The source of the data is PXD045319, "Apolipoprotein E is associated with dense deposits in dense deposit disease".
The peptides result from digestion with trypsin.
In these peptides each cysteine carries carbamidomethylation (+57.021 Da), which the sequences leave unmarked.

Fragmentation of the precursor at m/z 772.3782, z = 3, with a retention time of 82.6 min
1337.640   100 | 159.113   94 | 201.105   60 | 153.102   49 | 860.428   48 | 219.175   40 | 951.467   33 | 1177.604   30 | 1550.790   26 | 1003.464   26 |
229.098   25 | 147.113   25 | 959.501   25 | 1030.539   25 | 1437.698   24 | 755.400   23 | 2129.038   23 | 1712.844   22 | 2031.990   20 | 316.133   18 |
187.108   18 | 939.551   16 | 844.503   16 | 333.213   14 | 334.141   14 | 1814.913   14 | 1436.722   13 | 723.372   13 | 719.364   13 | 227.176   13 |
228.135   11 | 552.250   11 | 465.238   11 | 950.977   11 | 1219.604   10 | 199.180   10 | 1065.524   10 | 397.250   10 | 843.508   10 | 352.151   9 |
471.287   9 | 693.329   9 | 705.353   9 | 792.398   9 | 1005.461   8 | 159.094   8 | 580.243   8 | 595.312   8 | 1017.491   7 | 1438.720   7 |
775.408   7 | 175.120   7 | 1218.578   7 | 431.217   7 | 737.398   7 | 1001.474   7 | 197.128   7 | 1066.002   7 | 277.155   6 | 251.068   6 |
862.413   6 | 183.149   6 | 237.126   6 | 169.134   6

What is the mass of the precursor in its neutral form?
It is 2314.113 Da, since (m/z − 1.00728) × 3 gives that value.

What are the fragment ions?
y1 +K = 147.113, y3 +SV = 333.213, y5 +FD = 595.312, y6 +Q = 723.372, y7 +H = 860.428, y8 +V = 959.501, y9 +A = 1030.539, y10 +F = 1177.604, y11 +C = 1337.640, y12 +V = 1436.722, y13^2 +L = 775.408, y14 +Y = 1712.844, y16^2 +ST = 950.977, y17 +M = 2031.990, y18 +P = 2129.038, b2 +SV = 187.108, y4-NH3 = 431.217, y6-H2O = 705.353, b13-H2O = 1437.698, a2 = 159.113, int. VP-CO = 169.134, int. VP = 197.128, int. YL = 277.155, int. PMS = 316.133, int. STY-H2O = 334.141, int. STY = 352.151, int. STYL = 465.238, int. PMSTY = 580.243, int. PMSTYL = 693.329

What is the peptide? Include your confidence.
SVPMSTYLVCFAVHQFDSVK [firm]

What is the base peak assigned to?
Ion y11 is the peak at m/z 1337.640: the last 11 residues (CFAVHQFDSVK), charge 1+.

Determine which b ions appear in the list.
b2.

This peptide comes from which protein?
Glutamyl aminopeptidase (ENPEP, Q07075), residues 279 to 298.